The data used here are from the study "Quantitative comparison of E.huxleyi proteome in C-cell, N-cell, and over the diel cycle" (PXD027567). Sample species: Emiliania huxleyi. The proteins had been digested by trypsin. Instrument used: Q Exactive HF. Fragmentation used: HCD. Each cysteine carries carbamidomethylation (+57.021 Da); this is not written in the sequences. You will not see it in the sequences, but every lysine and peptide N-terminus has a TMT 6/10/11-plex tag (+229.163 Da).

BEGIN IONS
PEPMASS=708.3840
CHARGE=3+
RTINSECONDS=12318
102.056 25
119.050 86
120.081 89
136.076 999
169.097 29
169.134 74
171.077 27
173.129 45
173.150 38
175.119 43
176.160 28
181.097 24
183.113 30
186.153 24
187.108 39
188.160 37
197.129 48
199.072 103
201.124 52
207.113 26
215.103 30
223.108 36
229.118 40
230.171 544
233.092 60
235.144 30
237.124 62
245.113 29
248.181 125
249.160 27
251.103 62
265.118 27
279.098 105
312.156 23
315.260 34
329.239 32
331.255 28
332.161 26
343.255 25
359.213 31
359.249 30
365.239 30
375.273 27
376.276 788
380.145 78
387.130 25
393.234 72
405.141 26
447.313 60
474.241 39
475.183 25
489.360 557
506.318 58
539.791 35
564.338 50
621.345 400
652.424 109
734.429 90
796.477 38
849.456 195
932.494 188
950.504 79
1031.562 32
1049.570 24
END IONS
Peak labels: y(1)+ +K (376.276), y(2)+ +L (489.360), y(3)+ +Y (652.424), y(5)+ +GS (796.477), b(1)+ +Y (393.234), b(2)+ +L (506.318), b(3)+ +D (621.345), b(4)+ +I (734.429), b(5)+ +D (849.456), b(6)+ +T (950.504), b(7)+ +V (1049.570), y(1)-NH3+ (359.249), b(6)-H2O+ (932.494), b(7)-H2O+ (1031.562), a(1)+ (365.239), internal TV-CO (173.129), internal TV-H2O (183.113), internal TV (201.124), internal SY-CO (223.108), internal LD (229.118), internal SY-H2O (233.092), internal SY (251.103), internal YD (279.098), immonium Y (136.076), whole tag (230.171)
Top hit: YLDIDTVYDGSYLK [confident]
Mods: only the fixed ones
Monoisotopic mass: 2122.1240 Da
Share of listed intensity explained: 74%
Backbone bonds with an ion: 11 of 13
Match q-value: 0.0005